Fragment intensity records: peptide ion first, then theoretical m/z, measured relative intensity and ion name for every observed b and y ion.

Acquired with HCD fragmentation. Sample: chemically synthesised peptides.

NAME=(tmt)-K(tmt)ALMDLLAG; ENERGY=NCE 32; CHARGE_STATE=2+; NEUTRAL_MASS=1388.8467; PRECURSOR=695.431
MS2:
- 147.076: 2.0 "y2"
- 260.160: 2.0 "y3"
- 451.799: 5.0 "b4++"
- 509.312: 100.0 "b5++"
- 565.854: 77.0 "b6++"
- 587.428: 1.0 "b1"
- 622.396: 56.0 "b7++"
- 657.915: 21.0 "b8++"
- 1017.617: 3.0 "b5"
- 1130.701: 3.0 "b6"

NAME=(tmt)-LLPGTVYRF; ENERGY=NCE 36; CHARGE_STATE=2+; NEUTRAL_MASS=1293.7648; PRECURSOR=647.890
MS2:
- 166.086: 3.0 "y1"
- 322.187: 4.0 "y2"
- 343.254: 100.0 "b1"
- 420.224: 3.0 "y7++"
- 456.338: 84.0 "b2"
- 485.251: 5.0 "y3"
- 553.391: 1.0 "b3"
- 565.350: 17.0 "b8++"
- 584.319: 3.0 "y4"
- 610.413: 12.0 "b4"
- 685.367: 3.0 "y5"
- 711.460: 41.0 "b5"
- 742.388: 6.0 "y6"
- 810.529: 28.0 "b6"
- 839.441: 87.0 "y7"
- 952.525: 35.0 "y8"
- 973.592: 9.0 "b7"

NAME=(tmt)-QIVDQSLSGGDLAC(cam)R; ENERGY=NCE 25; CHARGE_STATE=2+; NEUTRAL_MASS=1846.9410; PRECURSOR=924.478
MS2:
- 358.229: 50.0 "b1"
- 471.313: 25.0 "b2"
- 519.271: 75.0 "y4"
- 685.408: 100.0 "b4"
- 1163.547: 50.0 "y11"
- 1329.685: 50.0 "b11"

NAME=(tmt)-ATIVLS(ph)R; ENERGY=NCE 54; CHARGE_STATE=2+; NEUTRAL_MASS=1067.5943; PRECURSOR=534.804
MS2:
- 175.119: 21.0 "y1"
- 301.207: 39.0 "b1"
- 402.255: 100.0 "b2"
- 515.339: 34.0 "b3"
- 614.407: 6.0 "b4"

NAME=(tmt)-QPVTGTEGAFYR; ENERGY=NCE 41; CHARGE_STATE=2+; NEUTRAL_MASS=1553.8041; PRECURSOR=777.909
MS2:
- 175.119: 60.0 "y1"
- 338.182: 10.0 "y2"
- 358.229: 100.0 "b1"
- 455.282: 9.0 "b2"
- 485.251: 7.0 "y3"
- 554.350: 18.0 "b3"
- 556.288: 3.0 "y4"
- 613.309: 44.0 "y5"
- 655.398: 9.0 "b4"
- 712.419: 6.0 "b5"
- 742.352: 4.0 "y6"
- 813.467: 5.0 "b6"
- 843.400: 5.0 "y7"
- 900.421: 11.0 "y8"
- 942.509: 4.0 "b7"
- 999.531: 13.0 "b8"
- 1001.469: 19.0 "y9"
- 1070.568: 7.0 "b9"
- 1100.537: 7.0 "y10"
- 1197.590: 58.0 "y11"
- 1380.700: 4.0 "b11"

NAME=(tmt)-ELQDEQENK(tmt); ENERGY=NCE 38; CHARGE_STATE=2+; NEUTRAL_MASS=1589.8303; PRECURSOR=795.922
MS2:
- 359.213: 100.0 "b1"
- 376.276: 82.0 "y1"
- 472.297: 41.0 "b2"
- 490.319: 41.0 "y2"
- 600.355: 26.0 "b3"
- 619.361: 27.0 "y3"
- 715.382: 87.0 "b4"
- 747.420: 33.0 "y4"
- 844.425: 27.0 "b5"
- 876.462: 51.0 "y5"
- 991.489: 36.0 "y6"
- 1101.526: 21.0 "b7"
- 1119.548: 15.0 "y7"
- 1215.569: 17.0 "b8"
- 1232.632: 24.0 "y8"

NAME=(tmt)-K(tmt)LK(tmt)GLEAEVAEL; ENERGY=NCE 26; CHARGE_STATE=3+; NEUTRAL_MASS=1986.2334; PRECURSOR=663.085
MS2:
- 132.102: 12.5 "y1"
- 261.145: 9.4 "y2"
- 332.182: 9.4 "y3"
- 529.389: 6.2 "b3++"
- 614.441: 6.2 "b5++"
- 678.963: 12.5 "b6++"
- 714.481: 9.4 "b7++"
- 779.003: 81.2 "b8++"
- 828.537: 81.2 "b9++"
- 864.055: 100.0 "b10++"
- 928.577: 46.9 "b11++"

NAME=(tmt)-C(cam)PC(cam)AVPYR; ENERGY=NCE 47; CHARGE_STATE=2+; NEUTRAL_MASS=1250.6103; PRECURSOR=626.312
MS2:
- 175.119: 96.0 "y1"
- 390.201: 100.0 "b1"
- 435.235: 55.0 "y3"
- 487.254: 7.0 "b2"
- 534.303: 10.0 "y4"
- 605.341: 9.0 "y5"
- 647.284: 44.0 "b3"
- 718.321: 55.0 "b4"
- 765.371: 8.0 "y6"
- 817.390: 12.0 "b5"
- 862.424: 27.0 "y7"

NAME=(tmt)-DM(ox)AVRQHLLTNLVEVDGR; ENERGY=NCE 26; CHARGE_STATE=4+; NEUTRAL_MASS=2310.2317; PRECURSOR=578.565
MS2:
- 232.140: 23.1 "y2"
- 347.167: 7.7 "y3"
- 399.552: 7.7 "b8+++"
- 437.246: 7.7 "b9+++"
- 446.236: 23.1 "y4"
- 470.929: 15.4 "b10+++"
- 508.943: 61.5 "b11+++"
- 542.282: 23.1 "b7++"
- 546.638: 46.1 "b12+++"
- 558.306: 7.7 "y10++"
- 575.278: 100.0 "y5"
- 598.824: 23.1 "b8++"
- 655.366: 15.4 "b9++"
- 674.347: 46.1 "y6"
- 762.911: 46.1 "b11++"
- 787.431: 7.7 "y7"
- 819.453: 23.1 "b12++"

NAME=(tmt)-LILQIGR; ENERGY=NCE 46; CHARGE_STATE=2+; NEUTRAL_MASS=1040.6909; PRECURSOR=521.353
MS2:
- 175.119: 55.0 "y1"
- 232.140: 15.0 "y2"
- 343.254: 73.0 "b1"
- 345.224: 11.0 "y3"
- 456.338: 100.0 "b2"
- 473.283: 9.0 "y4"
- 569.422: 64.0 "b3"
- 586.367: 15.0 "y5"
- 697.481: 31.0 "b4"
- 699.451: 21.0 "y6"

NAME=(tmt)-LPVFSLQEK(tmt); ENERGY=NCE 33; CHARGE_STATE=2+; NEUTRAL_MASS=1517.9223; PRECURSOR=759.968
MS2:
- 343.254: 100.0 "b1"
- 376.276: 13.0 "y1"
- 440.307: 2.0 "b2"
- 505.318: 6.0 "y2"
- 539.375: 5.0 "b3"
- 588.845: 8.0 "y8++"
- 633.377: 6.0 "y3"
- 686.444: 2.0 "b4"
- 746.461: 3.0 "y4"
- 773.476: 2.0 "b5"
- 833.493: 4.0 "y5"
- 980.561: 4.0 "y6"
- 1176.683: 19.0 "y8"

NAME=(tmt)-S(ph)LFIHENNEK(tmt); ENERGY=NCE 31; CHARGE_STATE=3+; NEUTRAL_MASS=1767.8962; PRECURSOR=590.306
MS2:
- 376.276: 100.0 "y1"
- 397.169: 15.0 "b1"
- 454.236: 59.0 "b5++"
- 500.256: 59.0 "y6++"
- 505.318: 45.0 "y2"
- 510.253: 7.0 "b2"
- 518.757: 25.0 "b6++"
- 556.799: 6.0 "y7++"
- 575.778: 14.0 "b7++"
- 619.361: 53.0 "y3"
- 630.333: 10.0 "y8++"
- 632.800: 6.0 "b8++"
- 657.321: 61.0 "b3"
- 733.404: 93.0 "y4"
- 770.405: 88.0 "b4"
- 862.447: 64.0 "y5"
- 999.506: 11.0 "y6"

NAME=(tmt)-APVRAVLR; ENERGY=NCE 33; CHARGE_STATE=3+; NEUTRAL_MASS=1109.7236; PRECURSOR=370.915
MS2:
- 175.119: 54.0 "y1"
- 288.203: 17.0 "y2"
- 301.207: 100.0 "b1"
- 327.218: 23.0 "b4++"
- 357.243: 5.0 "y6++"
- 362.737: 15.0 "b5++"
- 387.271: 21.0 "y3"
- 405.769: 36.0 "y7++"
- 412.271: 39.0 "b6++"
- 458.309: 52.0 "y4"
- 468.813: 21.0 "b7++"
- 497.328: 25.0 "b3"